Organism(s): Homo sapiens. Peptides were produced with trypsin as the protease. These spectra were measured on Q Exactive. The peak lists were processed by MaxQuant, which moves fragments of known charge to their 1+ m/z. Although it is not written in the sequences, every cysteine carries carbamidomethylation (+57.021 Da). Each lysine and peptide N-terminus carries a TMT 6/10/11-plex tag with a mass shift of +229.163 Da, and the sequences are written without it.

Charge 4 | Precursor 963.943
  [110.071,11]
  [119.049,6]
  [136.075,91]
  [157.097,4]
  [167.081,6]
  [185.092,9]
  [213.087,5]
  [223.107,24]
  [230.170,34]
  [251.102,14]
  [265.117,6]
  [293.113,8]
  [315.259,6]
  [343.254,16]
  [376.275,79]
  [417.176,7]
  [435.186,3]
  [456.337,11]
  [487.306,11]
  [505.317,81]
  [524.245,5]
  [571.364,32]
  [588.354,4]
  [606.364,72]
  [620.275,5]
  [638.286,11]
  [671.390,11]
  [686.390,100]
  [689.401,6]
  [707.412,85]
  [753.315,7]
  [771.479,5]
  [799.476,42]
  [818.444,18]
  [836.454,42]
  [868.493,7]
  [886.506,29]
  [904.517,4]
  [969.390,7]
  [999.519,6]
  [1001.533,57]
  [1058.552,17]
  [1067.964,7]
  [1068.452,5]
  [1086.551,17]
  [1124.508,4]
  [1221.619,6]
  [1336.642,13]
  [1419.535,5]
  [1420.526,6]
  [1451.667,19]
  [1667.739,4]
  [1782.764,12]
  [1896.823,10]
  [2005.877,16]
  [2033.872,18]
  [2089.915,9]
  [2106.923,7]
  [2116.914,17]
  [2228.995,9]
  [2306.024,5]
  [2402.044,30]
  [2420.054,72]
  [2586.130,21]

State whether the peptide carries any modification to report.
Yes, report deamidation on N7.

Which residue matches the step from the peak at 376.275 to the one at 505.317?
The gap is 129.042, which matches glutamate (E), residue mass 129.043.

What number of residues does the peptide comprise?
31 amino acid residues.

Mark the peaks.
110.071 immonium H, 136.075 immonium Y, 157.097 int. PS-CO, 167.081 int. PS-H2O, 185.092 int. PS, 213.087 int. DP, 223.107 int. SY-CO, 230.170 tag ion, 251.102 int. SY, 265.117 int. YE-CO, 293.113 int. YE, 315.259 a1+, 343.254 b1+, 376.275 y1+, 435.186 int. PSYS, 456.337 b2+, 487.306 y2-H2O+, 505.317 y2+, 571.364 b3+, 588.354 y3-H2O+, 606.364 y3+, 686.390 b4+, 689.401 y4-H2O+, 707.412 y4+, 771.479 a5+, 799.476 b5+, 818.444 y5-H2O+, 836.454 y5+, 868.493 b6-H2O+, 886.506 b6+, 999.519 y6+, 1001.533 b7+, 1058.552 b8+, 1067.964 b18++, 1086.551 y7+, 1124.508 b19++, 1221.619 b9+, 1336.642 b10+, 1451.667 b11+, 1667.739 b13+, 1782.764 b14+, 1896.823 b16+, 2005.877 a17+, 2033.872 b17+, 2116.914 b18-H2O+, 2420.054 b21+, 2586.130 b23-H2O+

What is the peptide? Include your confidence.
  LLDDISN(deam)GYDDSEDGGHTLGDPSYSYETTEK (0.99)

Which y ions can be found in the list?
y1, y2, y3, y4, y5, y6 and y7.

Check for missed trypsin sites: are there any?
No missed cleavages.

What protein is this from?
Microtubule-associated protein 1B (MAP1B, P46821), residues 1983 to 2013.

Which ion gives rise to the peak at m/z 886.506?
m/z 886.506 is due to b6+, that is, the first 6 residues (LLDDIS), charge 1+.